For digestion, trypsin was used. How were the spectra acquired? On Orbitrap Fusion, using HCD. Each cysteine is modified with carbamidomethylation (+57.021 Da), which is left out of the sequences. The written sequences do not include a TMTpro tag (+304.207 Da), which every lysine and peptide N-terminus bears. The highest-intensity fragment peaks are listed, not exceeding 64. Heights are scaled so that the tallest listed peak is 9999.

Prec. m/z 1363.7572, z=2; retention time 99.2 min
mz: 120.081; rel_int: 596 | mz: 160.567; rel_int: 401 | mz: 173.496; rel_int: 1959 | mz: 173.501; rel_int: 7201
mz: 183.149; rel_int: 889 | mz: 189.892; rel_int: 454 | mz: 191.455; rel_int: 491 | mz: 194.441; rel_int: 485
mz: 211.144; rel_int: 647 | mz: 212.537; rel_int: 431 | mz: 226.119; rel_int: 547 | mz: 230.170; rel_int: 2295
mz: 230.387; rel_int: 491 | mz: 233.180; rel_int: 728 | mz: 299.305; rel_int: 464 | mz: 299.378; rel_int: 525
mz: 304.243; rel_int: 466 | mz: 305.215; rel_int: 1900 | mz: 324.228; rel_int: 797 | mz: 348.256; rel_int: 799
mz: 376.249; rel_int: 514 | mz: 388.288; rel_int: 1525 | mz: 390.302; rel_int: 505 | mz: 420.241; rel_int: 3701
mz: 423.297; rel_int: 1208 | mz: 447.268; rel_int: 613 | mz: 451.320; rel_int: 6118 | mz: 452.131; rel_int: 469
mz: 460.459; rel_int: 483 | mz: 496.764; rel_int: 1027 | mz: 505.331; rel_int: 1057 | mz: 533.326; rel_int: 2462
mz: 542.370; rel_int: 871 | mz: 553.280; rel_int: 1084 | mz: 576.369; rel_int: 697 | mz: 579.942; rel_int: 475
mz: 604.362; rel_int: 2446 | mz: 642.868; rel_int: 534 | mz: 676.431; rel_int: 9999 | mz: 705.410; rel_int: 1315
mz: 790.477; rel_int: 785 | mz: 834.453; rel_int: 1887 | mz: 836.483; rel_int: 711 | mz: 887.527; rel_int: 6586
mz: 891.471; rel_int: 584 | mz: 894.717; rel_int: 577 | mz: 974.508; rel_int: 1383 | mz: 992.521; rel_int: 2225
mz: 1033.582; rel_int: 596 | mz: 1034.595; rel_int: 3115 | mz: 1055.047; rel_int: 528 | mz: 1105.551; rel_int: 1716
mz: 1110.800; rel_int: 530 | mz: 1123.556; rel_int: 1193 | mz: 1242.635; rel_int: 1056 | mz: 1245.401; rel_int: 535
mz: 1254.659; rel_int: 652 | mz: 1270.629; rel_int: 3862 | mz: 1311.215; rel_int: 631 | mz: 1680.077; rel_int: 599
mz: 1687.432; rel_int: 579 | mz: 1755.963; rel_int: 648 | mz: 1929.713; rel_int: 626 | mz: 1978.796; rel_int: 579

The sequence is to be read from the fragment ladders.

Converting the precursor at m/z 1363.7572 (2+) to neutral mass gives 2725.500 Da.

Here is the y series, read from the C-terminus and starting from water plus a proton (19.018):
y1 451.320: +432.302 = K(+304.21)
y3 676.431: +225.111 = possibly P + Q
y4 790.477: +114.046 = N
y5 887.527: +97.050 = P
y6 1034.595: +147.068 = F
Going from the last y ion to the whole peptide (MH+): 1691.91 = residues not identified by this step

Reading the b ions from the N-terminus, with a proton (1.007) as the start:
b1 420.241: +419.234 = D with the terminal +304.21
b2 533.326: +113.085 = L/I
b3 604.362: +71.036 = A
b4 705.410: +101.048 = T
b5 834.453: +129.043 = E
b6 891.471: +57.018 = G
b7 992.521: +101.050 = T
b8 1123.556: +131.035 = M
b9 1270.629: +147.073 = F

Between the cleavages of b 1270.629 and y 1034.595, by the precursor mass: 422.29 = residues not identified by this step

That gives DLATEGTMF[gap 422.29]FPN[gap 225.111]K; these steps do not settle the rest. Each L may be isoleucine.

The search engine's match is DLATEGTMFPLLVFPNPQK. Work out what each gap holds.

PLLV accounts for the 422.29 gap (calc. 422.289).
PQ accounts for the 225.111 gap (calc. 225.111).
Whole peptide: calculated 2725.501 Da, measured 2725.500.

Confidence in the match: firm
Peak annotations: 120.081 is imm. F | 183.149 is internal-PL-CO | 211.144 is internal-PL | 226.119 is internal-PQ | 305.215 is tag ion | 324.228 is internal-PLL | 420.241 is b1 | 423.297 is internal-PLLV | 451.320 is y1 | 505.331 is a2 | 533.326 is b2 | 576.369 is a3 | 604.362 is b3 | 676.431 is y3 | 705.410 is b4 | 790.477 is y4 | 834.453 is b5 | 887.527 is y5 | 891.471 is b6 | 974.508 is b7-H2O | 992.521 is b7 | 1034.595 is y6 | 1105.551 is b8-H2O | 1123.556 is b8 | 1242.635 is a9 | 1270.629 is b9